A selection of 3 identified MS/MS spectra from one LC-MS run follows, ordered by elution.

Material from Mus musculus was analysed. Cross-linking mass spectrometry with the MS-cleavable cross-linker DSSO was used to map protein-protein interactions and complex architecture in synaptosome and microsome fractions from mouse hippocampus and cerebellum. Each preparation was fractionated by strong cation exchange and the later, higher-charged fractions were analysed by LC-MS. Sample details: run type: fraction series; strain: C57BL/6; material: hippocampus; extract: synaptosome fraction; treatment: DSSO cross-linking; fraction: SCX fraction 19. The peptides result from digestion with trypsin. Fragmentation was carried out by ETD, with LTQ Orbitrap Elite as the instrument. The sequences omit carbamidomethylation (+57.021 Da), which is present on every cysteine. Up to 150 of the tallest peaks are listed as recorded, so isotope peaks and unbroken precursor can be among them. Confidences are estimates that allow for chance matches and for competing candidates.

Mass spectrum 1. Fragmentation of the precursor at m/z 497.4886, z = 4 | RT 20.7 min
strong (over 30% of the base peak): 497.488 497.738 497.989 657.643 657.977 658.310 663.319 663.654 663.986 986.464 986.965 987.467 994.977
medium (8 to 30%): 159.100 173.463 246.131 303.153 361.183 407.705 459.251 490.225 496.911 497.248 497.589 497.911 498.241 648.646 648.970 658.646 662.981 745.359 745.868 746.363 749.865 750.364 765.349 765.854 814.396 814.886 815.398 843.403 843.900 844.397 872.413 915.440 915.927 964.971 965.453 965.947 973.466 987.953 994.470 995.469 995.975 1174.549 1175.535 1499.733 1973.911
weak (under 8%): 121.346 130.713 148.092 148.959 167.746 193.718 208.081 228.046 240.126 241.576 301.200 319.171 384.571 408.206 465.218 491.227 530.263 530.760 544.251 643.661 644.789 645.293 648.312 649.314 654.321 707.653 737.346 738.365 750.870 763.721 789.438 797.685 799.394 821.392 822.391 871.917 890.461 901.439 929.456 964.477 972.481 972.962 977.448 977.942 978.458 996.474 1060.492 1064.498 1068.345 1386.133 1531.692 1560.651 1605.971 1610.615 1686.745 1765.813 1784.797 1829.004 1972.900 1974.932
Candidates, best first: {"QNTESPRASADNSPGRGSR": "high", "QNTESPARSADNSPGRGSR": "very low"}
Molecular formula: C76H127N31O32; Share of listed intensity explained: 35%; From protein: Rho GTPase-activating protein 39 (Arhgap39, P59281); Location: 111-129; Taxon: Mus musculus
Peak annotations under the best match: z1 at 159.100, z2 at 246.131, z3 at 303.153, y3 at 319.171, c3 at 361.183, z8 2+ at 407.705, z8 2+ 13C at 408.206, z4 at 459.251, z9 2+ at 465.218, c4 at 490.225, c4 13C at 491.227, precursor 4+ at 497.488, precursor 4+ 13C at 497.738, precursor 4+ 13C2 at 497.989, precursor 4+ 13C3 at 498.241, c10 2+ at 530.263, c10 2+ 13C at 530.760, z11 2+ at 544.251, precursor 3+ at 662.981, z15 2+ at 749.865, z15 2+ 13C at 750.364, z15 2+ 13C2 at 750.870, c15 2+ at 765.349, c15 2+ 13C at 765.854, z8 at 814.396, z8 13C at 815.398, c16 2+ at 843.403, c16 2+ 13C at 843.900, c16 2+ 13C2 at 844.397, c17 2+ at 871.917, c17 2+ 13C at 872.413, c8 at 901.439, c18 2+ at 915.440, c9-H at 987.467, c11 at 1174.549, z15+H at 1499.733

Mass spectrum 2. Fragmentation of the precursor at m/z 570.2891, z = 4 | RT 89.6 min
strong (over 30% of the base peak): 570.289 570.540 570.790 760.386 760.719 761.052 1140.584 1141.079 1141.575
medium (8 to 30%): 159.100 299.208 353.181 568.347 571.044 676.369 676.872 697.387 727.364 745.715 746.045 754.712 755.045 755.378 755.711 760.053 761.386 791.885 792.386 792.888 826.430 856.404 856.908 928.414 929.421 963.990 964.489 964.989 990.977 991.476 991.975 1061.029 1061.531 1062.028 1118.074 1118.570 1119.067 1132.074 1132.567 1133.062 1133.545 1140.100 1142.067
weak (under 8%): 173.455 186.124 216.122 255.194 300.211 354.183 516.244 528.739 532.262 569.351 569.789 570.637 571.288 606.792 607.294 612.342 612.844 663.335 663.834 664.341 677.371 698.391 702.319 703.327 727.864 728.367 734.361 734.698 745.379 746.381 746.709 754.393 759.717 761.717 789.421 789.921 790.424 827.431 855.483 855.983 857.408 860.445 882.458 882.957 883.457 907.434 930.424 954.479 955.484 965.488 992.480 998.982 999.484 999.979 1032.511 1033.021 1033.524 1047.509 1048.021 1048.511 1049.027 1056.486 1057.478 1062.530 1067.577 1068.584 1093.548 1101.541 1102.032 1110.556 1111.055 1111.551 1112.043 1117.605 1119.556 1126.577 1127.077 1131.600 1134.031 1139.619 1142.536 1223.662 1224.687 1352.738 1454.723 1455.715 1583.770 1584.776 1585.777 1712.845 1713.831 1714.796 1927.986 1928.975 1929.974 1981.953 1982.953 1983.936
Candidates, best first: {"APIAPTEEQLRQEPWYHGR": "very high"}
Molecular formula: C102H152N30O30; Share of listed intensity explained: 44%; From protein: SHC-transforming protein 2 (Shc2, Q8BMC3); Location: 464-482; Taxon: Mus musculus
Peak annotations: z1 at 159.100, c2 at 186.124, z2 at 216.122, c3 at 299.208, c3 13C at 300.211, z3 at 353.181, z3 13C at 354.183, z4 at 516.244, z8 2+ at 528.739, y4 at 532.262, c6 at 568.347, c6 13C at 569.351, precursor 4+ at 570.289, precursor 4+ 13C at 570.540, precursor 4+ 13C2 at 570.790, precursor 4+ 13C3 at 571.044, z9 2+ at 606.792, z9 2+ 13C at 607.294, c11 2+ at 612.342, c11 2+ 13C at 612.844, z10 2+ at 663.335, z10 2+ 13C at 663.834, z10 2+ 13C2 at 664.341, c12 2+ at 676.369, c12 2+ 13C at 676.872, c12 2+ 13C2 at 677.371, c7 at 697.387, c7 13C at 698.391, z5 at 702.319, z5+H at 703.327, z11 2+ at 727.364, z11 2+ 13C at 727.864, z11 2+ 13C2 at 728.367, precursor 3+ at 760.053, c14 2+ at 789.421, c14 2+ 13C at 789.921, c14 2+ 13C2 at 790.424, z12 2+ at 791.885, z12 2+ 13C at 792.386, z12 2+ 13C2 at 792.888, c8 at 826.430, c8 13C at 827.431, z13 2+ at 856.404, z13 2+ 13C at 856.908, z13 2+ 13C2 at 857.408, c15 2+ at 882.458, c15 2+ 13C at 882.957, c15 2+ 13C2 at 883.457, z7 at 928.414, z7+H at 929.421, z7+H 13C at 930.424, c9 at 954.479, c9 13C at 955.484, c16 2+ at 963.990, c16 2+ 13C at 964.489, c16 2+ 13C2 at 964.989, c16 2+ 13C3 at 965.488, z16 2+ at 990.977, z16 2+ 13C at 991.476, z16 2+ 13C2 at 991.975, z16 2+ 13C3 at 992.480, c17 2+ at 1032.511, c17 2+ 13C at 1033.021, c17 2+ 13C2 at 1033.524, z17 2+ at 1047.509, z8 at 1056.486, z8+H at 1057.478, c18 2+ at 1061.029, c18 2+ 13C at 1061.531, c18 2+ 13C2 at 1062.028, c18 2+ 13C3 at 1062.530, c10 at 1067.577, c10 13C at 1068.584, c11 at 1223.662, z11+H at 1454.723, z11+H 13C at 1455.715, z12+H at 1583.770, z12+H 13C at 1584.776, z12+H 13C2 at 1585.777, z16+H at 1981.953, z16+H 13C at 1982.953

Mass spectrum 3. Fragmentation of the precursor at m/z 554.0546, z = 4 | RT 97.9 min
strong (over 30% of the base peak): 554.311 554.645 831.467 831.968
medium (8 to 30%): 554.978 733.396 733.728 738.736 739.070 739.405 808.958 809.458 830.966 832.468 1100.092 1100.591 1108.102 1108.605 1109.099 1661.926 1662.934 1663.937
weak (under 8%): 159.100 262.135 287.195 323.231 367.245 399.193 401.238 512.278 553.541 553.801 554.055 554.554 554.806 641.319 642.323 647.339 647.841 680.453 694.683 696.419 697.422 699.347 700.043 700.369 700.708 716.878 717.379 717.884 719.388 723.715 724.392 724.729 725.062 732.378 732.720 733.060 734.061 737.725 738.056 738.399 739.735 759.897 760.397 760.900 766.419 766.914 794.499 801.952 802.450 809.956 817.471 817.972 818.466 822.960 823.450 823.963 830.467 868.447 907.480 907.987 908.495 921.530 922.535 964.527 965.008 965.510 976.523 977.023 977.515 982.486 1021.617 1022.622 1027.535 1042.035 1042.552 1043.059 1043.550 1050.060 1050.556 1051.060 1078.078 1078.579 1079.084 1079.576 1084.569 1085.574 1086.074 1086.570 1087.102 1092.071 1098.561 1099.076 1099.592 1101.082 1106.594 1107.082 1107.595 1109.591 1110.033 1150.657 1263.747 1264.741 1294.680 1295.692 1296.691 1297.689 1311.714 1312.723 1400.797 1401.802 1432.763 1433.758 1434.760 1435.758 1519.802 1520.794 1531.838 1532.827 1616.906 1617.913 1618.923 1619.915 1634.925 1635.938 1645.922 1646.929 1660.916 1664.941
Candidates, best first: {"VFIYRQPTPMSTVLYNRK": "high"}
Molecular formula: C102H161N27O26S; Share of listed intensity explained: 11%; From protein: NudC domain-containing protein 1 (Nudcd1, Q6PIP5); Location: 516-533; Taxon: Mus musculus
Peak annotations: z2 at 287.195, z3 at 401.238, precursor 4+ at 554.055, z11 2+ at 647.339, z11 2+ 13C at 647.841, c5 at 696.419, c5 13C at 697.422, z17 3+ at 700.043, precursor 3+ at 738.399, precursor 3+ 13C at 738.736, precursor 3+ 13C2 at 739.070, precursor 3+ 13C3 at 739.405, z13 2+ at 759.897, z13 2+ 13C at 760.397, z13 2+ 13C2 at 760.900, c15 2+ at 907.480, c15 2+ 13C at 907.987, c15 2+ 13C2 at 908.495, c7 at 921.530, c7 13C at 922.535, z8 at 964.527, c17 2+ at 1042.552, c17 2+ 13C at 1043.059, z11+H at 1294.680, z13+H at 1519.802, z13+H 13C at 1520.794